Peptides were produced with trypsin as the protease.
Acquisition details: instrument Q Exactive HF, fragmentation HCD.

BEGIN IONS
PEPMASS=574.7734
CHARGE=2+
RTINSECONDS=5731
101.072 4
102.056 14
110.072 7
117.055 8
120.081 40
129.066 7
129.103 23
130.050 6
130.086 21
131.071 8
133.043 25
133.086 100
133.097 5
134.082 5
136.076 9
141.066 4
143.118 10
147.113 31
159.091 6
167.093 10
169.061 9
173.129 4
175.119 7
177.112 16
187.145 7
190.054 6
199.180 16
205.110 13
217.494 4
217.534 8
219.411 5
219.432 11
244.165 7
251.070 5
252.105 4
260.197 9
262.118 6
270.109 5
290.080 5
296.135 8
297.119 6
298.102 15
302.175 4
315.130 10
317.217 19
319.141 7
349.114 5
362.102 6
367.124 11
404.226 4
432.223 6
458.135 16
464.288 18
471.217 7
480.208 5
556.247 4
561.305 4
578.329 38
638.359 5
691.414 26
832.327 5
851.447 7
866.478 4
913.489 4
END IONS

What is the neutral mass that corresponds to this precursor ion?
That works out to 1147.532 Da: (m/z − 1.00728) × 2.

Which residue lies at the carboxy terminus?
K (lysine).

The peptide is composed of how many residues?
The peptide has 10 residues.

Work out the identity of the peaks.
147.113 [y1 +K], 260.197 [y2 +I], 317.217 [y3 +G], 464.288 [y4 +F], 578.329 [y5 +N], 691.414 [y6 +L], 851.447 [y7 +C(cam)], 169.061 [b2 +(pyro)-QG], 298.102 [b3 +E], 458.135 [b4 +C(cam)], 832.327 [b7 +LNF], 129.103 [y1-18], 130.086 [y1-17], 561.305 [y5-17], 141.066 [a2], 270.109 [a3], 319.141 [internal NFG], 432.223 [internal LNFG], 101.072 [immonium Q], 102.056 [immonium E], 120.081 [immonium F], 133.043 [immonium C(cam)]

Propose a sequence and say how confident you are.
1. (pyro)-QGEC(cam)LNFGIK (prob. 99%)

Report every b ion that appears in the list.
b2, b3, b4 and b7.

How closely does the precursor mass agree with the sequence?
Theoretical m/z 574.7739; mass error -0.8 ppm.